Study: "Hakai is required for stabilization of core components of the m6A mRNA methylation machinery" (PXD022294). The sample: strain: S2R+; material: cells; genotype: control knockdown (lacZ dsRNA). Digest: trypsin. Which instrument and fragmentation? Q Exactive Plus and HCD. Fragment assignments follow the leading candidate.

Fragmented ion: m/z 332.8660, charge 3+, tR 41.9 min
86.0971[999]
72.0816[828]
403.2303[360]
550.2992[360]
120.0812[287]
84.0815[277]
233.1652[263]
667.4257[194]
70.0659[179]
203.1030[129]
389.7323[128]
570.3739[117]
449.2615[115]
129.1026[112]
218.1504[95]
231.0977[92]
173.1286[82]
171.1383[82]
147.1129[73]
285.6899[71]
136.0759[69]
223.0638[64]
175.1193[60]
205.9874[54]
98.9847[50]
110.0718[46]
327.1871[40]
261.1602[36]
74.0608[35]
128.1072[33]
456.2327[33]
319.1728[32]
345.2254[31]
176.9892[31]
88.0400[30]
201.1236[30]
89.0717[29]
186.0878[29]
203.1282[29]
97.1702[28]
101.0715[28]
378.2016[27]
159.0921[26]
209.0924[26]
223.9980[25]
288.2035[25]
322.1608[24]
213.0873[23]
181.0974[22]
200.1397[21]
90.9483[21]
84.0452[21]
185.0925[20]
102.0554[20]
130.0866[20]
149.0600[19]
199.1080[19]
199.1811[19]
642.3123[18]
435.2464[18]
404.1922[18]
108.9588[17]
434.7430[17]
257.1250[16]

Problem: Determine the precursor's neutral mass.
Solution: 995.576 Da. Working: subtract the proton mass 1.00728 from the m/z, then multiply by 3.

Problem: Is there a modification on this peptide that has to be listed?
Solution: Nope.

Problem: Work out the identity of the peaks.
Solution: y1 (175.1193) | y2 (288.2035) | y3 (345.2254) | y5 (570.3739) | y5^2 (285.6899) | y6 (667.4257) | y8^2 (449.2615) | b2 (201.1236) | y7-18^2 (389.7323) | b8-17^2 (403.2303) | a2 (173.1286) | parent-17^3 (327.1871) | internal TE-28 (203.1030) | internal TE-18 (213.0873) | internal TE (231.0977) | imm. P (70.0659) | imm. V (72.0816) | imm. T (74.0608) | imm. E-18 (84.0452) | imm. K-17 (84.0815) | imm. L/I (86.0971) | imm. E (102.0554)

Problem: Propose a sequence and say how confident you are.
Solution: VTEPPKGLR, 99%

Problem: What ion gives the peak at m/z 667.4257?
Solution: m/z 667.4257, ion y6, the last 6 residues (PPKGLR), charge 1+.

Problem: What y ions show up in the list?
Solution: y1, y2, y3, y5, y6 and y8.

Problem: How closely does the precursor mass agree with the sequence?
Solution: The error is -0.2 ppm relative to the theoretical m/z of 332.8661.

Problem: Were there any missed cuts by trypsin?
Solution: The missed-cleavage count is 1, with no cut after K6.